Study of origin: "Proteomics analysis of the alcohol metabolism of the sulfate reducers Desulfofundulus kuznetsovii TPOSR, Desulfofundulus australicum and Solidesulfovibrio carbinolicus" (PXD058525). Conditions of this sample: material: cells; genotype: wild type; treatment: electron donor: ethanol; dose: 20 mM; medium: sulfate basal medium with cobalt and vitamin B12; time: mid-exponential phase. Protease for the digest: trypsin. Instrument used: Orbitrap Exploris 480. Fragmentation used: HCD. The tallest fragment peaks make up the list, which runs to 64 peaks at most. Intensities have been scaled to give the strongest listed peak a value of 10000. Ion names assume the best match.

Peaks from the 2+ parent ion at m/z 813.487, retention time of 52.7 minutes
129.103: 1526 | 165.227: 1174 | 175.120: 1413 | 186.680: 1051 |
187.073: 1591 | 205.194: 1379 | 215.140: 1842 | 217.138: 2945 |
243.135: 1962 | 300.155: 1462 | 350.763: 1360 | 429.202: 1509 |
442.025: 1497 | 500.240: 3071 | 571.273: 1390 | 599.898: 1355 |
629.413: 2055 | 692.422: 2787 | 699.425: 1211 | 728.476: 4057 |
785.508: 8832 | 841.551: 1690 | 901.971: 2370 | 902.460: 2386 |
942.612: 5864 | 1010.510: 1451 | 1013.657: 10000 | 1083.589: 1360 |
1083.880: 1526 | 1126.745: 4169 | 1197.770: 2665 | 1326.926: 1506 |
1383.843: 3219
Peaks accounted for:
175.12,y1
629.41,y5
728.48,y6
841.55,y7
942.61,y8
1013.66,y9
1126.75,y10
1197.77,y11
1383.84,y13
692.42,y13^2+
243.14,b2
300.16,b3
429.20,b4
500.24,b5
215.14,a2
187.07,int(EG)
Leading candidate: IEGEALATLVVNKLR
Confidence: 99%
PTMs: none; Formula: C72H128N20O22; Theoretical neutral mass: 1624.9512 Da; Explained intensity: 59%; Cleavages seen: 10 of 14; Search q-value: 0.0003; Protein match: Chaperonin GroEL (groL, A0A4V0YRB5); Location: 254-268; Residues whose order the peaks leave open: I1-E2, V11-L14